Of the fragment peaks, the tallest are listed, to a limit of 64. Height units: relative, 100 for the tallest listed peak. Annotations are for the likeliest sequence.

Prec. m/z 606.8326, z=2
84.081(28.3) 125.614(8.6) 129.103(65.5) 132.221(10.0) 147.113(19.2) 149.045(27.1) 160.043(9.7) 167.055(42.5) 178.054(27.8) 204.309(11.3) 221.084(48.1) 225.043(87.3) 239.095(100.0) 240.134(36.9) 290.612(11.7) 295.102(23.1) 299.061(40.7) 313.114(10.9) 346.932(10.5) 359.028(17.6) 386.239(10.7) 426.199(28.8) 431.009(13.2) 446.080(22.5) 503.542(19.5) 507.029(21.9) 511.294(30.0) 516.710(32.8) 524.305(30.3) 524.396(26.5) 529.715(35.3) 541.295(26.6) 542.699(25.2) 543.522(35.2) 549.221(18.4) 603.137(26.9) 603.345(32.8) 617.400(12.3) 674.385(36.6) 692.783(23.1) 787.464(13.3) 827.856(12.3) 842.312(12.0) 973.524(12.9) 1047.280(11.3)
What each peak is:
ion	m/z
y(1) +K	147.11
y(5)	603.35
y(6) +A	674.39
y(7) +L	787.46
y(9) +AD	973.52
b(2) +(pyro)-QK	240.13
b(4) +AD	426.20
y(1)-H2O	129.10
y(3)-NH3	386.24
imm. K-NH3	84.08
Proposed peptides:
  (pyro)-QKADLAAEQKK (prob. 0.99)
Formula: C52H89N15O18; Monoisotopic mass: 1211.6510 Da; Precursor error: -0.3 ppm; Backbone bonds with an ion: 5 of 10; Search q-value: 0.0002; Measured neutral mass: 1211.651 Da; Residues the ladder does not order: Q1-K2, A3-D4, A7-K10

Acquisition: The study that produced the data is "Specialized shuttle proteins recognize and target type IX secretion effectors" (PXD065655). organism=Flavobacterium johnsoniae. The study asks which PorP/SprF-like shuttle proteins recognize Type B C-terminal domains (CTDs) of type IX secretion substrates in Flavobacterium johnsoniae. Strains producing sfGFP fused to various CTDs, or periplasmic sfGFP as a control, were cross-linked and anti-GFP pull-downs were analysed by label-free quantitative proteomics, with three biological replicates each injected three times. Sample conditions: strain: CJ1827 (streptomycin-resistant derivative of ATCC 17061); material: cell lysate; medium: Casitone Yeast Extract (CYE); extract: anti-GFP co-immunoprecipitation after DSSO cross-linking. Protein digestion was performed with trypsin. MS used: Q Exactive Plus. Note that fragments of known charge are reported as if singly charged.